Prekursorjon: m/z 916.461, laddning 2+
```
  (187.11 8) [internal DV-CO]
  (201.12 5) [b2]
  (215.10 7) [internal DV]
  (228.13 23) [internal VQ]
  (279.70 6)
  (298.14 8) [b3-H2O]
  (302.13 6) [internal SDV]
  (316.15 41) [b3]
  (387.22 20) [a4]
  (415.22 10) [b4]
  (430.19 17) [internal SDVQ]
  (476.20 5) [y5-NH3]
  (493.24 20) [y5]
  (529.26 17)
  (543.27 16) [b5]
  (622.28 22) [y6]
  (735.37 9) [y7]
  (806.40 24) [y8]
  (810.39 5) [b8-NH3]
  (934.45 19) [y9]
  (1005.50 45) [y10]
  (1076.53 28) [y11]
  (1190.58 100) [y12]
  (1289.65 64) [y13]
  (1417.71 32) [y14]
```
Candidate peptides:
1) ISDVQVNAAQAIESSGSR [0.99]
Modifications: none
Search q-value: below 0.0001

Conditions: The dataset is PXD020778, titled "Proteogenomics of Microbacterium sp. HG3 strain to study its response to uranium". The biological source of the sample is Microbacterium sp. Sample details: strain: HG3. Peptides were produced with trypsin as the protease. Mass spectrometer: Q Exactive HF.